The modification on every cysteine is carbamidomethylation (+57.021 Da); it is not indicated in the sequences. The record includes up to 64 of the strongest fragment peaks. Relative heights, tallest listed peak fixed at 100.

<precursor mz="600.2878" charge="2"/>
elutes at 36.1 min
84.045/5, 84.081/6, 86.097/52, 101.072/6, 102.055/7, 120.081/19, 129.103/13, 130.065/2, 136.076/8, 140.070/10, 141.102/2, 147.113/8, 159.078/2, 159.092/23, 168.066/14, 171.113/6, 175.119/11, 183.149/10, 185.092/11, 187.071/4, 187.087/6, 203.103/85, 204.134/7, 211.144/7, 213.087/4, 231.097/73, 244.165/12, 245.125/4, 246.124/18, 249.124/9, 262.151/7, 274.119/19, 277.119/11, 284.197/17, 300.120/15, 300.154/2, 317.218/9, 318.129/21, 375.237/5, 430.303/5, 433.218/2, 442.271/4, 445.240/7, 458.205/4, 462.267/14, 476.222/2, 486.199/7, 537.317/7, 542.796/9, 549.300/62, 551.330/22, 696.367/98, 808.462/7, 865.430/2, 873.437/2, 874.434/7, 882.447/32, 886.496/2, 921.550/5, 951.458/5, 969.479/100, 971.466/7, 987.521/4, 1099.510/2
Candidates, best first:
- TESWFSSLSR (prob. 0.99)
Mods: none
Formula: C53H78N14O18
Calculated mass: 1198.5619 Da
Matched intensity: 71%
Peak assignments:
84.045/5 (E-H2O immonium), 84.081/6 (none), 86.097/52 (L/I immonium), 101.072/6 (none), 102.055/7 (E immonium), 120.081/19 (F immonium), 129.103/13 (none), 130.065/2 (none), 136.076/8 (none), 140.070/10 (none), 141.102/2 (none), 147.113/8 (none), 159.078/2 (none), 159.092/23 (W immonium), 168.066/14 (none), 171.113/6 (none), 175.119/11 (y1), 183.149/10 (none), 185.092/11 (none), 187.071/4 (none), 187.087/6 (none), 203.103/85 (a2), 204.134/7 (none), 211.144/7 (none), 213.087/4 (b2-H2O), 231.097/73 (b2), 244.165/12 (none), 245.125/4 (y2-NH3), 246.124/18 (internal SW-CO), 249.124/9 (none), 262.151/7 (y2), 274.119/19 (internal SW), 277.119/11 (none), 284.197/17 (none), 300.120/15 (b3-H2O), 300.154/2 (none), 317.218/9 (none), 318.129/21 (b3), 375.237/5 (y3), 430.303/5 (none), 433.218/2 (y7-NH3++), 442.271/4 (none), 445.240/7 (y4-NH3), 458.205/4 (none), 462.267/14 (y4), 476.222/2 (none), 486.199/7 (b4-H2O), 537.317/7 (none), 542.796/9 (none), 549.300/62 (y5), 551.330/22 (none), 696.367/98 (y6), 808.462/7 (none), 865.430/2 (none), 873.437/2 (none), 874.434/7 (none), 882.447/32 (y7), 886.496/2 (none), 921.550/5 (none), 951.458/5 (none), 969.479/100 (y8), 971.466/7 (none), 987.521/4 (none), 1099.510/2 (none)

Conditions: Taxon: Homo sapiens. Conditions of this sample: run type: fraction series; strain: MHCC97H; material: cells; health: hepatocellular carcinoma; method: Q Exactive, data-dependent LC-MS/MS; fraction: fraction 11. Dissociation method: HCD.